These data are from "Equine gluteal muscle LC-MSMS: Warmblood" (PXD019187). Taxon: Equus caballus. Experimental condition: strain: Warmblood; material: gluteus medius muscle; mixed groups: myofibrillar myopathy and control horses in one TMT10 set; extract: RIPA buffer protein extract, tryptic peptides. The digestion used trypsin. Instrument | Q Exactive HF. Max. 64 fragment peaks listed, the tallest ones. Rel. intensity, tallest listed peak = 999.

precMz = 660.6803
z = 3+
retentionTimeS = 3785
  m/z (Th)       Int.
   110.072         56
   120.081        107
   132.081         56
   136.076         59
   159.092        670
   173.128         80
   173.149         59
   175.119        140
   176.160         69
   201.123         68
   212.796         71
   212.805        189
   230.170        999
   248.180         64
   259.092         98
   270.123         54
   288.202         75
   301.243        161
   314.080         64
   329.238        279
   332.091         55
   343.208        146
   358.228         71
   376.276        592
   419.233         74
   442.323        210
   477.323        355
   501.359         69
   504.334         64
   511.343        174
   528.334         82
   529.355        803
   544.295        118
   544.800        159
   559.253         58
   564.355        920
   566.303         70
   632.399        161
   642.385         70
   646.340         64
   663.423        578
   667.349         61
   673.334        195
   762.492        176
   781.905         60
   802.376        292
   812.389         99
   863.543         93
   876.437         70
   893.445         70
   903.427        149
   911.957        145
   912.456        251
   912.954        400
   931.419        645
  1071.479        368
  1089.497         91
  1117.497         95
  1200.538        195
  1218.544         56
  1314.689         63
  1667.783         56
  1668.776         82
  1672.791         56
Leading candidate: (+229.16)-QGEEEEWTVVSTK(+229.16)
Confidence: 0.99
Alternatives: none
Modified residues: a TMT 6/10/11-plex tag on the N-terminus and a TMT 6/10/11-plex tag on K13
Formula: C81[13C]8H140N18[15N]2O30
Calculated monoisotopic mass: 1979.0253 Da
Matched intensity: 54%
From protein: Titin (TTN, A0A5F5PKC5)
Protein positions: 28097-28109
Organism: Equus caballus
Measured neutral mass: 1979.019 Da
Matched peaks:
159.092,imm. W
173.128,internal TV-CO
201.123,internal TV
230.170,whole tag
259.092,internal EE
358.228,b1
376.276,y1
477.323,y2
544.295,b3
564.355,y3
663.423,y4
673.334,b4
762.492,y5
802.376,b5
863.543,y6
903.427,a6
931.419,b6
1089.497,a7
1117.497,b7
1200.538,b8-H2O
1218.544,b8